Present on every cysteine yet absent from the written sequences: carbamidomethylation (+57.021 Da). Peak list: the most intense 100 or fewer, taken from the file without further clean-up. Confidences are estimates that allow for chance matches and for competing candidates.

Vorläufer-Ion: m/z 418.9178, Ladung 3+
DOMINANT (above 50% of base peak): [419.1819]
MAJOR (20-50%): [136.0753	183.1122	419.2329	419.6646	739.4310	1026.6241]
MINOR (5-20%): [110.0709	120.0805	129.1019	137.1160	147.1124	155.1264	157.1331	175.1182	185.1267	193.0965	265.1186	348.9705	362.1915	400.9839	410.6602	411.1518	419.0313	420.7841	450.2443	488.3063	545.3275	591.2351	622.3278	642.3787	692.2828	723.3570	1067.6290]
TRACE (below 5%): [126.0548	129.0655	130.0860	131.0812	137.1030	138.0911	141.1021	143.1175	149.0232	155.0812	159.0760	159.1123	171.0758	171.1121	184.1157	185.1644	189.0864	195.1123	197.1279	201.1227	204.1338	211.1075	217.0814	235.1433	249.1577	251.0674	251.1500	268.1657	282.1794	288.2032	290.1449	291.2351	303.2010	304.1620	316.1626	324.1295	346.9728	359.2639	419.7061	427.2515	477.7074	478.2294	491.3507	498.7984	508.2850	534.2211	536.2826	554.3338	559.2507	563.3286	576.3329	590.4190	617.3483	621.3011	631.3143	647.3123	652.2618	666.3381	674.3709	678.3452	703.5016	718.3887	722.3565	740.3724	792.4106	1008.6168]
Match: EVGEHLVSIK[Label:13C(6)15N(2)]K[Label:13C(6)15N(2)] - 99%
Chemical formula: C43[13C]12H95N11[15N]4O17
Mass error: +0.1 ppm
Bond coverage: 7 of 10
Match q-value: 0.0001
Observed mass: 1253.732 Da
Matched peaks: 155.13 y1, 291.24 y2, 491.35 y4, 590.42 y5, 703.50 y6, 420.78 y7^2, 1026.62 y9, 137.12 y1-H2O, 1008.62 y9-H2O, 211.11 b2-H2O, 647.31 b6-H2O, 201.12 a2, 110.07 Imm-H

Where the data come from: Organism: Homo sapiens. For digestion, trypsin was used. Instrument = Orbitrap Fusion Lumos. Peaks come from MaxQuant's processed lists, in which most multiply charged fragments are given as 1+.